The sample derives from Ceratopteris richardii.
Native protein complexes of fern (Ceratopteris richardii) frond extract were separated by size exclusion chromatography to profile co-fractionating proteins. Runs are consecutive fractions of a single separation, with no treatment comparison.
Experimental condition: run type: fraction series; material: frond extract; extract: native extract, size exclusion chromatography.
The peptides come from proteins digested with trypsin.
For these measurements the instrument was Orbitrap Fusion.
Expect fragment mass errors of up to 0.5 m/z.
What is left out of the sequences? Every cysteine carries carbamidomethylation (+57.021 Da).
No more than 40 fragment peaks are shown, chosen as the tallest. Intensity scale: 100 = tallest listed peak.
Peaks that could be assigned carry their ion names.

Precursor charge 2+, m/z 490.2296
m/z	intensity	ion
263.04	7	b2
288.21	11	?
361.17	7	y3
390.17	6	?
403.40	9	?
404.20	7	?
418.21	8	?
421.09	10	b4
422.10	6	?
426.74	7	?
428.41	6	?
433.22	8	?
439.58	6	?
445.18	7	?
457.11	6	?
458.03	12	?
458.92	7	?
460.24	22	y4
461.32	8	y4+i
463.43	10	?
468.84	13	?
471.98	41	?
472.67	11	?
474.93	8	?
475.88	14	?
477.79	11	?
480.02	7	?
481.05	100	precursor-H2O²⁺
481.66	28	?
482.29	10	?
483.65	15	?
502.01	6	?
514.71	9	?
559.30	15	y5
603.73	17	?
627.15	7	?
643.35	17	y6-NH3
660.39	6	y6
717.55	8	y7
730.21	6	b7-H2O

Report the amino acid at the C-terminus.
It is arginine (R).

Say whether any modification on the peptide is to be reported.
Yes, namely oxidation on M1.

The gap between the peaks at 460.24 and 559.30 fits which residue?
With a residue mass of 99.07, valine (V) matches the gap of 99.06.

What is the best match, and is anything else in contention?
M[Oxidation]DGTVVEGR (near certain)

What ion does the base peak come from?
The ion at m/z 481.05 is precursor-H2O²⁺, corresponding to the whole peptide after loss of water.

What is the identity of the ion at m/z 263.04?
Identity of m/z 263.04: b2 - the first 2 residues (MD), charge 1+.

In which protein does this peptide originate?
RRM domain-containing protein (KP509_38G067800, A0A8T2Q5J2), residues 270 to 278.